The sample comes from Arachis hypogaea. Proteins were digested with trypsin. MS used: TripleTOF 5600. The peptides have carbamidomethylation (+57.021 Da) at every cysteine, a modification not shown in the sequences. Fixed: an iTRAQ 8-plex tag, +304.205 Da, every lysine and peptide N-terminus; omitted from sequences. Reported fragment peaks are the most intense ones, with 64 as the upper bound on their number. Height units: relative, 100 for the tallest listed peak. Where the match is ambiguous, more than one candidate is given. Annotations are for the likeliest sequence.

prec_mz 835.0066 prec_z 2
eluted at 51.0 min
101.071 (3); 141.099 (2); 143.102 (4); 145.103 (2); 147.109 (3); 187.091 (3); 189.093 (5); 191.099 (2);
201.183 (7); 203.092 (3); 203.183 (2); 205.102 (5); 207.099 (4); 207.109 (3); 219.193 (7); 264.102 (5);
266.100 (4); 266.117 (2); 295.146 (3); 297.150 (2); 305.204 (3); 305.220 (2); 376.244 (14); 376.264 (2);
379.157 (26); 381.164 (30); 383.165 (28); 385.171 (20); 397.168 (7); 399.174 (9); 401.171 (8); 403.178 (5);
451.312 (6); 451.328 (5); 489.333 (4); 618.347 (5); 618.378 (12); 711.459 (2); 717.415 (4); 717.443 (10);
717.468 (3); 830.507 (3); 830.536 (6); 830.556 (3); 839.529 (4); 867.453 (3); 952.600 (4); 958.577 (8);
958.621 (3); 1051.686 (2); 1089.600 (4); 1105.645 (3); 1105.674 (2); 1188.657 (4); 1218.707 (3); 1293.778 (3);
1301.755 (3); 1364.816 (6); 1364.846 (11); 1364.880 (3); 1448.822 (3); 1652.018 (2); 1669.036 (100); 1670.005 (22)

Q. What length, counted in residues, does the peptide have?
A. Residue count: 9.

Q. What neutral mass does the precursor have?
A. 1667.999 Da, where the mass equals 2 times (m/z − 1.00728).

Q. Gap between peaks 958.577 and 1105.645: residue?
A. The separation is 147.068, consistent with phenylalanine (F) at residue mass 147.068.

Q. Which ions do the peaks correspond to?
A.
y1 +K: 451.31
y3 +FL: 711.46
y4 +Q: 839.53
y5 +I: 952.60
y6 +V: 1051.69
y8 +LE: 1293.78
b1 +A: 376.24
b2 +L: 489.33
b3 +E: 618.38
b4 +V: 717.44
b5 +I: 830.54
b6 +Q: 958.58
b7 +F: 1105.65
b8 +L: 1218.71
precursor: 1669.04
Imm-Q: 101.07

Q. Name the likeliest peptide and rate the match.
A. ALEVIQFLK (very strong)

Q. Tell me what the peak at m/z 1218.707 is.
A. At m/z 1218.707 the ion is b8, which denotes the first 8 residues (ALEVIQFL), charge 1+.

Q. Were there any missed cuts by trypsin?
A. None present.

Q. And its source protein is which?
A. HP domain-containing protein (Ahy_A03g015563, A0A445E0T2), residues 192 to 200 (shared; other genes: 1).